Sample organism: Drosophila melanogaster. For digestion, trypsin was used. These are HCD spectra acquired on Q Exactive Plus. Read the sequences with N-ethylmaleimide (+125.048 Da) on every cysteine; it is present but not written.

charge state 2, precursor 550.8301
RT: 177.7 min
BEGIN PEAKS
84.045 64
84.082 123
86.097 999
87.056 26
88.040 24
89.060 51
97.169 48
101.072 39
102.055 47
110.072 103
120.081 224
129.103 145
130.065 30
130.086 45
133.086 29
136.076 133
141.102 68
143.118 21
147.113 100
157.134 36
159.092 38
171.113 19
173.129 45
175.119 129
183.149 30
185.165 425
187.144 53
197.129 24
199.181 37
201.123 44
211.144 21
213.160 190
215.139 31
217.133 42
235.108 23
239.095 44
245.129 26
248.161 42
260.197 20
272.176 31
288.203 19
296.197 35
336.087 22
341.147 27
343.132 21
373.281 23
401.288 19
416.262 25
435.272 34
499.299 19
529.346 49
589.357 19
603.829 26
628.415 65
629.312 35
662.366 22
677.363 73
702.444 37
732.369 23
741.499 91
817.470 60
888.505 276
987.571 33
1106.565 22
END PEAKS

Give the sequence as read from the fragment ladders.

The 2+ precursor at m/z 550.8301 corresponds to a neutral mass of 1099.646 Da.

y ladder, starting at 19.018 for water plus a proton, read from the C-terminus:
y1 147.113: +128.095 = K
y2 260.197: +113.084 = L/I
y3 373.281: +113.084 = L/I
y5 589.357: +216.076 = possibly D + T, or E + S
y6 702.444: +113.087 = L/I
y7 817.470: +115.026 = D
y8 888.505: +71.035 = A
y9 987.571: +99.066 = V
Whole peptide (MH+) minus the last y ion: 113.08 = L/I

Partial sequence: LVADL<216.076>LLK. Leu and Ile weigh the same, so both are written L.

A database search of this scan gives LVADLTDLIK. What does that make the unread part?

The gap of 216.076 is TD, calculated 216.075.
The whole peptide comes to 1099.649 Da, against 1099.646 measured.

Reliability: high
Peaks accounted for: 86.10 = imm(L/I), 185.17 = a2+, 888.51 = y8+, 213.16 = b2+, 129.10 = y1-H2O+, 84.08 = imm(K-NH3), 147.11 = y1+, 817.47 = y7+, 187.14 = LT-CO internal, 130.09 = y1-NH3+, 702.44 = y6+, 987.57 = y9+, 215.14 = LT internal, 88.04 = imm(D), 197.13 = LT-H2O internal, 373.28 = y3+, 143.12 = VA-CO internal, 260.20 = y2+, 171.11 = VA internal, 589.36 = y5+